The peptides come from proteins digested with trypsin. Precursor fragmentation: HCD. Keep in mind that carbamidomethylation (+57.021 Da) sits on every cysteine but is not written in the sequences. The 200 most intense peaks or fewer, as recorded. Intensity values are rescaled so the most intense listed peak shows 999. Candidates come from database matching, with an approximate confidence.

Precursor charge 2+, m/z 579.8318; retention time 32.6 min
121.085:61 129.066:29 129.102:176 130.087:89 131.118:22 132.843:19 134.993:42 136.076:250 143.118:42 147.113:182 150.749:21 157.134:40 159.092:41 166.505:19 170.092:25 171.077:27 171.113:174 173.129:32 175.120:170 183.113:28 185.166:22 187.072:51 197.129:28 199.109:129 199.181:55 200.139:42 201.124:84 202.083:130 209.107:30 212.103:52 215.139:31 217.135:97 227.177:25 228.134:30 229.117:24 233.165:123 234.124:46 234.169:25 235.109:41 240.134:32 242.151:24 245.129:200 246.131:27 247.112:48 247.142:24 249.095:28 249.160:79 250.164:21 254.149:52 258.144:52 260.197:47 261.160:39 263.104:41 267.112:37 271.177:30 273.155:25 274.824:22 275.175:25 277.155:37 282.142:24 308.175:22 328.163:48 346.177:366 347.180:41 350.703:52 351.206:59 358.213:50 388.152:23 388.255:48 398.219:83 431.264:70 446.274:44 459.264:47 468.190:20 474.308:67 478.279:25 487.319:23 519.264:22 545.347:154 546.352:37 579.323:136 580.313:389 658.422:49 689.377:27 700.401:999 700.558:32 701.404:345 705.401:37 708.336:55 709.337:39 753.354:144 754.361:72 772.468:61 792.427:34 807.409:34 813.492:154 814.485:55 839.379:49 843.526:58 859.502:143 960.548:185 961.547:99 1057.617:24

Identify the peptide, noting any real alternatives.
TPFIPESVIR (high, 99%)

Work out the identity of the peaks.
171.11  a2
175.12  y1
199.11  b2
271.18  y2-NH3
328.16  b3-H2O
346.18  b3
347.18  b3 iso1
350.70  y6 2+
358.21  int(PFI)
431.26  a4
459.26  b4
474.31  y4
700.40  y6
701.40  y6 iso1
813.49  y7
960.55  y8
961.55  y8 iso1
1057.62  y9

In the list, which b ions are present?
b2, b3 and b4.

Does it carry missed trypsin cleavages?
None were missed.

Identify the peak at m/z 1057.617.
Peak at m/z 1057.617, assigned y9: the last 9 residues (PFIPESVIR), charge 1+.

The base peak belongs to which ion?
Assignment for m/z 700.401: y6, i.e. the last 6 residues (PESVIR), charge 1+.